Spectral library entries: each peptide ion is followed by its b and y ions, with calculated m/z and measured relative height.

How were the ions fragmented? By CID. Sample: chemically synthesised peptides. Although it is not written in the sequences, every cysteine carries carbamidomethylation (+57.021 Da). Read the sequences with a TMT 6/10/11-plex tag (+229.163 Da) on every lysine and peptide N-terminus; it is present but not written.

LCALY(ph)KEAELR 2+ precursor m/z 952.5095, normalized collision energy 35
<pre>
288.203 / 5298 "y2"
343.254 / 3201 "b1"
417.246 / 1600 "y3"
488.283 / 6299 "y4"
503.285 / 4700 "b2"
574.322 / 4399 "b3"
609.310 / 100 "y7^2+"
617.325 / 1400 "y5"
644.350 / 800 "b6^2+"
665.852 / 800 "y8^2+"
687.406 / 6201 "b4"
701.371 / 2000 "y9^2+"
708.872 / 1100 "b7^2+"
744.390 / 1899 "b8^2+"
781.386 / 4800 "y10^2+"
808.912 / 4700 "b9^2+"
865.454 / 7900 "b10^2+"
930.436 / 10000 "b5"
974.583 / 3799 "y6"
1217.613 / 4299 "y7"
1287.694 / 1700 "b6"
1330.697 / 2900 "y8"
1401.734 / 4199 "y9"
1416.736 / 8398 "b7"
1487.773 / 2700 "b8"
1561.765 / 1801 "y10"
1616.816 / 8398 "b9"
1729.900 / 4800 "b10"
</pre>

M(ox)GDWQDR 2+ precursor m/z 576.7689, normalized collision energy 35
<pre>
175.119 / 833 "y1"
549.254 / 5000 "b3"
604.284 / 10000 "y4"
978.419 / 2500 "b6"
</pre>

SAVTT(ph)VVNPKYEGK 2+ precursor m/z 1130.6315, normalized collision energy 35
<pre>
487.308 / 100 "b3"
967.506 / 200 "b7"
1081.549 / 10000 "b8"
1082.661 / 500 "y5"
1179.714 / 500 "y6"
1293.757 / 400 "y7"
1392.825 / 400 "y8"
1491.894 / 300 "y9"
</pre>

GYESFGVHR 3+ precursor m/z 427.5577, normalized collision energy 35
<pre>
156.593 / 549 "y2^2+"
175.119 / 3406 "y1"
206.127 / 330 "y3^2+"
234.638 / 1428 "y4^2+"
287.192 / 439 "b1"
308.172 / 2087 "y5^2+"
312.178 / 2747 "y2"
351.688 / 2637 "y6^2+"
411.246 / 2856 "y3"
416.209 / 4504 "y7^2+"
450.255 / 2747 "b2"
468.268 / 10000 "y4"
497.741 / 3625 "y8^2+"
553.777 / 1758 "b8^2+"
579.298 / 3625 "b3"
615.336 / 1978 "y5"
666.330 / 4395 "b4"
702.368 / 659 "y6"
813.398 / 879 "b5"
831.411 / 110 "y7"
870.419 / 879 "b6"
</pre>

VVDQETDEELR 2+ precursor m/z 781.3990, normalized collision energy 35
<pre>
288.203 / 2900 "y2"
329.239 / 2000 "b1"
417.246 / 1000 "y3"
428.307 / 1400 "b2"
446.206 / 200 "y7^2+"
543.334 / 10000 "b3"
546.288 / 6001 "y4"
661.315 / 300 "y5"
671.393 / 900 "b4"
762.363 / 1899 "y6"
800.435 / 1801 "b5"
891.405 / 600 "y7"
901.483 / 800 "b6"
1016.510 / 7100 "b7"
1019.464 / 6699 "y8"
1134.491 / 2000 "y9"
1145.552 / 1600 "b8"
1233.559 / 3301 "y10"
1274.595 / 4199 "b9"
1387.679 / 1100 "b10"
</pre>

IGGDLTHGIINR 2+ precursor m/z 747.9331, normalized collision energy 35
<pre>
289.162 / 200 "y2"
343.254 / 1400 "b1"
400.276 / 500 "b2"
402.246 / 500 "y3"
457.297 / 300 "b3"
462.261 / 500 "b7^2+"
490.772 / 3301 "b8^2+"
515.330 / 400 "y4"
519.788 / 100 "y9^2+"
547.314 / 1899 "b9^2+"
548.299 / 300 "y10^2+"
572.352 / 10000 "y5"
576.810 / 700 "y11^2+"
603.856 / 1000 "b10^2+"
660.877 / 1400 "b11^2+"
685.408 / 1400 "b5"
709.410 / 2100 "y6"
786.456 / 1600 "b6"
810.458 / 1100 "y7"
923.542 / 8101 "y8"
980.536 / 500 "b8"
1038.569 / 400 "y9"
1093.620 / 1000 "b9"
1095.591 / 900 "y10"
1152.612 / 3899 "y11"
1206.704 / 500 "b10"
1320.747 / 1400 "b11"
</pre>

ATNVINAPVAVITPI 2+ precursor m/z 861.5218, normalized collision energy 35
<pre>
330.202 / 2728 "y3"
443.286 / 455 "y4"
542.355 / 909 "y5"
613.392 / 909 "y6"
615.366 / 1364 "b4"
728.450 / 1364 "b5"
809.513 / 2272 "y8"
842.493 / 1364 "b6"
880.550 / 455 "y9"
913.530 / 7275 "b7"
994.593 / 909 "y10"
1107.677 / 909 "y11"
1109.652 / 3638 "b9"
1180.689 / 2728 "b10"
1279.757 / 3638 "b11"
1392.841 / 5455 "b12"
1493.889 / 10000 "b13"
</pre>

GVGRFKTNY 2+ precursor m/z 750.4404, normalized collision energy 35
<pre>
287.192 / 800 "b1"
386.260 / 800 "b2"
397.172 / 200 "y3"
443.282 / 300 "b3"
529.303 / 500 "y6^2+"
552.358 / 2200 "b6^2+"
557.814 / 1500 "y7^2+"
599.383 / 1500 "b4"
602.882 / 1300 "b7^2+"
607.348 / 800 "y8^2+"
659.903 / 10000 "b8^2+"
754.430 / 300 "y4"
901.498 / 2200 "y5"
1057.599 / 200 "y6"
1103.709 / 200 "b6"
1114.621 / 1100 "y7"
1213.689 / 400 "y8"
</pre>

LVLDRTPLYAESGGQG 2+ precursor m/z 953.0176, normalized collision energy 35
<pre>
343.254 / 1600 "b1"
405.173 / 300 "y5"
442.323 / 1899 "b2"
534.215 / 500 "y6"
555.407 / 1100 "b3"
569.363 / 500 "b8^2+"
605.253 / 500 "y7"
650.895 / 1400 "b9^2+"
670.434 / 7202 "b4"
686.414 / 1700 "b10^2+"
732.360 / 200 "y14^2+"
750.935 / 6001 "b11^2+"
768.316 / 500 "y8"
781.894 / 200 "y15^2+"
794.451 / 3701 "b12^2+"
822.962 / 3601 "b13^2+"
826.535 / 1700 "b5"
851.472 / 3401 "b14^2+"
881.400 / 1300 "y9"
915.502 / 10000 "b15^2+"
927.582 / 2600 "b6"
978.453 / 1100 "y10"
1024.635 / 300 "b7"
1079.500 / 500 "y11"
1137.719 / 2000 "b8"
1235.601 / 8901 "y12"
1300.783 / 2700 "b9"
1350.628 / 1400 "y13"
1371.820 / 1801 "b10"
1463.713 / 2500 "y14"
1500.862 / 2100 "b11"
1562.781 / 2500 "y15"
1587.894 / 400 "b12"
1644.916 / 300 "b13"
1701.937 / 500 "b14"
</pre>